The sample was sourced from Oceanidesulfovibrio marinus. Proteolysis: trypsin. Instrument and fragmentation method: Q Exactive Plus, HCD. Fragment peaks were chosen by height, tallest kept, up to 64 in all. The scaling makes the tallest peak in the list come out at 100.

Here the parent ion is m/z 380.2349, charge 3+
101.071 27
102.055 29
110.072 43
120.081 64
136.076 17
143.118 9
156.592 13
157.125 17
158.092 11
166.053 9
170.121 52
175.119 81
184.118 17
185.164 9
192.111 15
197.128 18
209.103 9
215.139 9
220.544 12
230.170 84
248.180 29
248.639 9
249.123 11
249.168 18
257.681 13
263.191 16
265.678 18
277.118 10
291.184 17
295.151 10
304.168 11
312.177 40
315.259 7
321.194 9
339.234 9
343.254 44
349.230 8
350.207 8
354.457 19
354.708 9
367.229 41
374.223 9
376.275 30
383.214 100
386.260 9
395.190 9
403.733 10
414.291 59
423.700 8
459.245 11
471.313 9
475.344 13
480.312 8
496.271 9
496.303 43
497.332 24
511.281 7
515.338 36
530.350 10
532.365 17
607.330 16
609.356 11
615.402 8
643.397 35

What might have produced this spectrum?
[TMT6plex]-LATQIAHR [firm]

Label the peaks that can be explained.
101.07 → immonium Q
110.07 → immonium H
156.59 → y2++
158.09 → y1-NH3
175.12 → y1
192.11 → y3++
209.10 → internal AH
230.17 → tag ion
295.15 → y2-NH3
304.17 → y5-NH3++
312.18 → y2
315.26 → a1
343.25 → b1
383.21 → y3
414.29 → b2
496.30 → y4
497.33 → b3-H2O
515.34 → b3
607.33 → y5-NH3
615.40 → a4
643.40 → b4

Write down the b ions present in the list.
b1, b2, b3 and b4.

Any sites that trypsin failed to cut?
Zero missed sites.